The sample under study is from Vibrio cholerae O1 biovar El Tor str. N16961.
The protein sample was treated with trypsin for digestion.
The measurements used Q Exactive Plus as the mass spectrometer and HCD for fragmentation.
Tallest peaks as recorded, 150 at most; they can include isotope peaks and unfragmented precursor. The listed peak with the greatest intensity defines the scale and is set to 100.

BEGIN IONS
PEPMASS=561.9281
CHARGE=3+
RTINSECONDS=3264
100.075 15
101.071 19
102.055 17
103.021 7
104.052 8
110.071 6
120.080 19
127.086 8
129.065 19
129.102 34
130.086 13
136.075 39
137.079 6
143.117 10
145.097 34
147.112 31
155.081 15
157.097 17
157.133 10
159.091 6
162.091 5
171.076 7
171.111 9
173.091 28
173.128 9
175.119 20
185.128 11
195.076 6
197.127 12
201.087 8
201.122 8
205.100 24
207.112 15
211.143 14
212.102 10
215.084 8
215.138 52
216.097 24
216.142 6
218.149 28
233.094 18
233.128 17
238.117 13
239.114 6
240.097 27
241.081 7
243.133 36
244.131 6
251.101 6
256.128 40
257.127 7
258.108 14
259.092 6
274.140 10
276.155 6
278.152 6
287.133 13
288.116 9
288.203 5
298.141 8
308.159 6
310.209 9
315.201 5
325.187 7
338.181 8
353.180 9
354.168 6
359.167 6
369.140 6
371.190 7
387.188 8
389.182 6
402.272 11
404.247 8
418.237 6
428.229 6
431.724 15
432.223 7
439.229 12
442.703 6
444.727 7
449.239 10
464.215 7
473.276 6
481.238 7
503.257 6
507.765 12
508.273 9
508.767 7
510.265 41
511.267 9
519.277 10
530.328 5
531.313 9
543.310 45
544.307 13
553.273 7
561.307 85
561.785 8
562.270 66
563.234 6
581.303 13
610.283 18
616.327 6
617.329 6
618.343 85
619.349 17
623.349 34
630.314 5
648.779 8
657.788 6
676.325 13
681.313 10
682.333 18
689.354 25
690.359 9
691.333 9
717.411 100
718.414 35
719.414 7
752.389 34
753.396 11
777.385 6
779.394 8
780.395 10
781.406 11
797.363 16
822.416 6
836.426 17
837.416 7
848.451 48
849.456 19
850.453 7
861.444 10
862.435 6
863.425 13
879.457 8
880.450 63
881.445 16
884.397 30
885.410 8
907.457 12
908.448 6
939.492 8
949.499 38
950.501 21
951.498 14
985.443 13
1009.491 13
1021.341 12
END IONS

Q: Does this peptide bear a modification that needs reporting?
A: Nope.

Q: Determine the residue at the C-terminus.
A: Lysine (K).

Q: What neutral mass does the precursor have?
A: The expression (m/z − 1.00728) × 3 evaluates to 1682.762 Da.

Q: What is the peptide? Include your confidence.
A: QQIEEATSDYDKEK, probability 99%

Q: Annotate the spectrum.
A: y1 147.112, y2 276.155, y3 404.247, y4 519.277, y5 682.333, y6 797.363, y7 884.397, y7++ 442.703, y8 985.443, y11++ 657.788, b2 257.127, y1-H2O 129.102, y1-NH3 130.086, y11-H2O++ 648.779, b2-H2O 239.114, b2-NH3 240.097, b3-NH3 353.180, b4-H2O 481.238, b5-H2O 610.283, b6-H2O 681.313, a1 101.071, Imm-E 102.055, Imm-Y 136.075, Imm-Y isotope 137.079

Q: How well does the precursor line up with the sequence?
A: We calculate m/z 561.9285, so the error is -0.6 ppm.

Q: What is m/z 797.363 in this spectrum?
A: m/z 797.363 is due to y6, that is, the last 6 residues (DYDKEK), charge 1+.